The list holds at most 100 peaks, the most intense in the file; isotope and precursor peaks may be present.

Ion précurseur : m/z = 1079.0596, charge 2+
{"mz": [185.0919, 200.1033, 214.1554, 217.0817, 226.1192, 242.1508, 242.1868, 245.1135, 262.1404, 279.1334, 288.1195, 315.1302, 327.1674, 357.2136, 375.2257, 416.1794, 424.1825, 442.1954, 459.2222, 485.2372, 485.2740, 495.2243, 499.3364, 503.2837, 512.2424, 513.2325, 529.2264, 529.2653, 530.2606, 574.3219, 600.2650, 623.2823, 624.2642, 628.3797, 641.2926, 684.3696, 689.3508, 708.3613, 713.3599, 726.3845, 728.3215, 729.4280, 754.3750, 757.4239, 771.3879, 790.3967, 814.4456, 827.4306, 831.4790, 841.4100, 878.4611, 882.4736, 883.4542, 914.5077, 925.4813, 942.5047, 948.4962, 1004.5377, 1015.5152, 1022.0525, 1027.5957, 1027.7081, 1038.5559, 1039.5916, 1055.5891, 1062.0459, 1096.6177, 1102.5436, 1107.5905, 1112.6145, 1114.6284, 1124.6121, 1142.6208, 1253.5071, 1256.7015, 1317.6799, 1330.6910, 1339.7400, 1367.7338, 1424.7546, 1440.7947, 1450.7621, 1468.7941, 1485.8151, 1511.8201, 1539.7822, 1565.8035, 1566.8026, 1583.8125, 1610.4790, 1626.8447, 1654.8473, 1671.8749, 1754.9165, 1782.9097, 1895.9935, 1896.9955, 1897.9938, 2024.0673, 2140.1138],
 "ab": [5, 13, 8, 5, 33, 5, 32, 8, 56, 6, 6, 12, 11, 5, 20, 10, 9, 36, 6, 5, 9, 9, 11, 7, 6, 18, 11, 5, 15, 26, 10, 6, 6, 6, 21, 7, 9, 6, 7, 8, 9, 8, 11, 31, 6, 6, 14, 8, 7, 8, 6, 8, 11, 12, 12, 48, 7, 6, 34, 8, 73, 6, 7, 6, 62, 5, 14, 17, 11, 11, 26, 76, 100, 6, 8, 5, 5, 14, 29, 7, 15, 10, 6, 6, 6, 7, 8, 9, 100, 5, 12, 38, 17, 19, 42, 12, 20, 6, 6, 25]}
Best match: KTIREEGQISPQTDAQLKD, probability 0.99
PTMs: none
Formula: C90H153N27O34
Precursor mass error: -1.2 ppm
Intensity explained: 78%
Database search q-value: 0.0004
Precursor neutral mass: 2156.105 Da
Specificity: one end was not made by the enzyme
Ions assigned:
262.1404	y2
375.2257	y3
503.2837	y4
574.3219	y5
689.3508	y6
790.3967	y7
1015.5152	y9
1102.5436	y10
499.3364	b4
628.3797	b5
757.4239	b6
814.4456	b7
942.5047	b8
1055.5891	b9
1142.6208	b10
1367.7338	b12
684.3696	b12(2+)
1468.7941	b13
1583.8125	b14
1654.8473	b15
1782.9097	b16
1895.9935	b17
948.4962	b17(2+)
245.1135	y2-NH3
357.2136	y3-H2O
485.2740	y4-H2O
925.4813	b8-NH3
1038.5559	b9-NH3
1124.6121	b10-H2O
1450.7621	b13-H2O
726.3845	b13-NH3(2+)
1565.8035	b14-H2O
729.4280	a6
914.5077	a8
1027.5957	a9
1114.6284	a10
1339.7400	a12
1440.7947	a13
1626.8447	a15
1754.9165	a16
185.0919	int. SP
200.1033	int. AQ
214.1554	int. QI-CO
217.0817	int. TD
226.1192	int. PQ
242.1508	int. QI
242.1868	int. LK
288.1195	int. TDA
315.1302	int. EGQ
327.1674	int. PQT
416.1794	int. QTDA
442.1954	int. PQTD
513.2325	int. PQTDA
641.2926	int. PQTDAQ
1566.8026	b14-H2O 13C
1896.9955	b17 13C
1897.9938	b17 13C2

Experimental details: The specimen is from Caenorhabditis elegans. The sample: strain: syp-4::ha(ie29); gfp::cosa-1(meIs8); genotype: HA-tagged SYP-4, GFP-tagged COSA-1; material: meiotic nuclei from germline; time: young adult (48 hours after L1); medium: peptone-enriched nematode growth medium with E. coli OP50; treatment: bait: anti-HA antibody (SYP-4::HA); extract: anti-HA immunoprecipitation, in-gel digestion. Enzyme used for proteolysis: chymotrypsin.